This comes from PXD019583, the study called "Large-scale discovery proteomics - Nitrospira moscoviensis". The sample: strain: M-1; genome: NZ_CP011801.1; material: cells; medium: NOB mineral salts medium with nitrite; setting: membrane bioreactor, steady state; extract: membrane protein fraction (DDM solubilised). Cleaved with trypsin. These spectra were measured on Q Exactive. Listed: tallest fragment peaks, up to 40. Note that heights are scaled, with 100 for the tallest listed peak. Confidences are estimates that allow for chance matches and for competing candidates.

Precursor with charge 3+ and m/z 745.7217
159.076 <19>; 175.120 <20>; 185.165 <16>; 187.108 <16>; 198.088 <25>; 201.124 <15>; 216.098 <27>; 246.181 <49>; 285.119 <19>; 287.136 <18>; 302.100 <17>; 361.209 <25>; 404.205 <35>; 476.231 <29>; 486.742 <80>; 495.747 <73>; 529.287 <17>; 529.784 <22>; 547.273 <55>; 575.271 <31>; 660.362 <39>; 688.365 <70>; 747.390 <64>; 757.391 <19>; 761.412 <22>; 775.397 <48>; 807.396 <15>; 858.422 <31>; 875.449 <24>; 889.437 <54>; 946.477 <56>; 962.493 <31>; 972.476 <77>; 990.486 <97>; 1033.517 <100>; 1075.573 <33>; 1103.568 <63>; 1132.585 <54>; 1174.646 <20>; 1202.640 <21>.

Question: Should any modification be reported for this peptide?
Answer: Negative.

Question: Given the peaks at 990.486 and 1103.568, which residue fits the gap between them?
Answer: The two peaks differ by 113.082; this matches leucine or isoleucine (L/I), residue mass 113.084.

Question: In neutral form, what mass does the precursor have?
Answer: Subtract 1.00728 from the m/z and multiply the result by 3: 2234.143 Da.

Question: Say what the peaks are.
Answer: [(246.181, "y2 +VK"), (361.209, "y3 +D"), (476.231, "y4 +D"), (547.273, "y5 +A"), (660.362, "y6 +L"), (747.390, "y7 +S"), (875.449, "y8 +Q"), (946.477, "y9 +A"), (1033.517, "y10 +S"), (1132.585, "y11 +V"), (688.365, "b6"), (775.397, "b7 +S"), (889.437, "b8 +N"), (990.486, "b9 +T"), (495.747, "b9(2+)"), (1103.568, "b10 +L"), (1202.640, "b11 +V"), (858.422, "y8-17"), (757.391, "b7-18"), (972.476, "b9-18"), (486.742, "b9-18(2+)"), (962.493, "a9"), (1075.573, "a10"), (1174.646, "a11"), (159.076, "internal SA"), (187.108, "internal VS"), (198.088, "internal NT-18"), (201.124, "internal LS"), (216.098, "internal NT"), (287.136, "internal SAQ"), (302.100, "internal ADD")]

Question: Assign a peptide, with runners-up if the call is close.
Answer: RTESTLSNTLVSAQSLADDVK
Confidence: secure